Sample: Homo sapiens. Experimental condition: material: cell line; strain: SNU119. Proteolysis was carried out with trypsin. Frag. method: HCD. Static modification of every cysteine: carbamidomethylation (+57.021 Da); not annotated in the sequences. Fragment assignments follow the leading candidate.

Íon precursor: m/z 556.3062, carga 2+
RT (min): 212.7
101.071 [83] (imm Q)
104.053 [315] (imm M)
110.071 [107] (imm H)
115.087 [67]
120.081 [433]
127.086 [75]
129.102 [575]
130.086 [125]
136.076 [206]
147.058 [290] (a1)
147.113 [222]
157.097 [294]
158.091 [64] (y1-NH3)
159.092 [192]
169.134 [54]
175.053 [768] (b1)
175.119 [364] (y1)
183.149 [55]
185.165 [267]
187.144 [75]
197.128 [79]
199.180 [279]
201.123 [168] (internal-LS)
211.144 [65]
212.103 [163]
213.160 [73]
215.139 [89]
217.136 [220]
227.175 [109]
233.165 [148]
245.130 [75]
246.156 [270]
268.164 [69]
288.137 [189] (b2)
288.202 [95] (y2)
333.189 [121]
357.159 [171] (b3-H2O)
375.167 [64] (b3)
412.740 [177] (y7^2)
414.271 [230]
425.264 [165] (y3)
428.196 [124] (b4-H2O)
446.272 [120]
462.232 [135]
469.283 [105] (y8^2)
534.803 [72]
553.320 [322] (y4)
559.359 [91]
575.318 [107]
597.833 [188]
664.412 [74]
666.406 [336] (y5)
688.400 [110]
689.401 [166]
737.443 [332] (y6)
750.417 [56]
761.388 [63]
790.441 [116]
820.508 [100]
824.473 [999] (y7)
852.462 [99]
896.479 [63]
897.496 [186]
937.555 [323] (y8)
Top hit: [+43.0058]-MLSALQHLR
Chance of being right: 0.99
Other possibilities: none
Chemical formula: C47H82N16O13S; Error: +0.9 ppm; Intensity explained: 47%; Bonds covered: 8 of 8; Source protein: F-box/LRR-repeat protein 18 (FBXL18, Q96ME1); Protein's organism: Homo sapiens; Measured neutral mass: 1110.598 Da